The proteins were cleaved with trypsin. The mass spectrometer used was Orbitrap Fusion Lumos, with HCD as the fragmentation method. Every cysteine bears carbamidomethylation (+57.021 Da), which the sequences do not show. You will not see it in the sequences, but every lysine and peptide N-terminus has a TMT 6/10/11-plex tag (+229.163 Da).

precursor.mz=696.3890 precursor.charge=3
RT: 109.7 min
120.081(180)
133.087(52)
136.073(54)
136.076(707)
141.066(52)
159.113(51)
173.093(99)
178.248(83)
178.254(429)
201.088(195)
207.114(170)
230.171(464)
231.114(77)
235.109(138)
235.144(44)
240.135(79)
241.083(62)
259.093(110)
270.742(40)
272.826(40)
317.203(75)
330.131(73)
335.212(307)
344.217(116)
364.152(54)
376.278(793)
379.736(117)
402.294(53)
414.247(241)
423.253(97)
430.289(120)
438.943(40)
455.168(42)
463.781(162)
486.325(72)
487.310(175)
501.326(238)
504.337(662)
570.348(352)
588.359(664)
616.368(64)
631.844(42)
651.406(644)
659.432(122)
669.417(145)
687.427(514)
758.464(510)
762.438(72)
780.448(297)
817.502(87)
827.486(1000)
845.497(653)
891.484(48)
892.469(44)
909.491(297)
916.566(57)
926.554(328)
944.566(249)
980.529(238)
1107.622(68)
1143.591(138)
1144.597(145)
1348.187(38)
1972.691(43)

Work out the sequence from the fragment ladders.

Taking the precursor at m/z 696.3890 with its charge of 3+, we get a neutral mass of 2086.145 Da.

y series, C-terminal end first, starting from the mass of water plus a proton (19.018):
y1 376.278: +357.260 = K(+229.16)
y2 504.337: +128.059 = Q
y3 651.406: +147.069 = F
y4 780.448: +129.042 = E
y5 909.491: +129.043 = E
y6 980.529: +71.038 = A
y7 1143.591: +163.062 = Y
Subtracting the last y ion from MH+: 943.56 = a stretch that the mass alone does not identify

Starting from a proton (1.007), the b series reads from the N-terminus:
b1 317.203: +316.196 = S with the terminal +229.16
b2 430.289: +113.086 = L/I
b3 501.326: +71.037 = A
b4 588.359: +87.033 = S
b5 687.427: +99.068 = V
b6 758.464: +71.037 = A
b7 845.497: +87.033 = S
b8 944.566: +99.069 = V
b9 1107.622: +163.056 = Y

The match is the peptide SLASVASVYAEEFQK. Its calculated mass is 2086.135 Da. These steps cannot tell L from I.

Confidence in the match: 99%
Labelled peaks:
120.081 → imm. F
136.076 → imm. Y
173.093 → int(AE-CO)
201.088 → int(AE)
207.114 → int(YA-CO)
230.171 → intact tag
235.109 → int(YA)
241.083 → int(EE-H2O)
259.093 → int(EE)
317.203 → b1
330.131 → int(AEE)
364.152 → int(YAE)
376.278 → y1
402.294 → a2
430.289 → b2
486.325 → y2-H2O
487.310 → y2-NH3
501.326 → b3
504.337 → y2
570.348 → b4-H2O
588.359 → b4
651.406 → y3
659.432 → a5
669.417 → b5-H2O
687.427 → b5
758.464 → b6
762.438 → y4-H2O
780.448 → y4
817.502 → a7
827.486 → b7-H2O
845.497 → b7
891.484 → y5-H2O
892.469 → y5-NH3
909.491 → y5
916.566 → a8
926.554 → b8-H2O
944.566 → b8
980.529 → y6
1107.622 → b9
1143.591 → y7
1144.597 → y7 13C